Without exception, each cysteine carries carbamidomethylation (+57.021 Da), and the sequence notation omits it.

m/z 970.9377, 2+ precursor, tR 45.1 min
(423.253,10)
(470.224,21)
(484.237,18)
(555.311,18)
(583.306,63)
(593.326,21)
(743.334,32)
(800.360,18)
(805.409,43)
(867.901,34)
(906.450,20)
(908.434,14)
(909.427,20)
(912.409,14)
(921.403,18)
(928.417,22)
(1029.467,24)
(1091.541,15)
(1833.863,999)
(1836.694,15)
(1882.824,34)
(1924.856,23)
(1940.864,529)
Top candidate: SPGEVWNGSARGCCLYK
Confidence: possible, 60%
Labelled peaks:
(423.253,10) <y3>
(470.224,21) <b5>
(484.237,18) <unassigned>
(555.311,18) <unassigned>
(583.306,63) <unassigned>
(593.326,21) <unassigned>
(743.334,32) <y5>
(800.360,18) <unassigned>
(805.409,43) <unassigned>
(867.901,34) <unassigned>
(906.450,20) <unassigned>
(908.434,14) <unassigned>
(909.427,20) <unassigned>
(912.409,14) <unassigned>
(921.403,18) <unassigned>
(928.417,22) <unassigned>
(1029.467,24) <unassigned>
(1091.541,15) <unassigned>
(1833.863,999) <unassigned>
(1836.694,15) <unassigned>
(1882.824,34) <unassigned>
(1924.856,23) <unassigned>
(1940.864,529) <p>

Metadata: Digestion protease: trypsin. Measured on timsTOF Pro.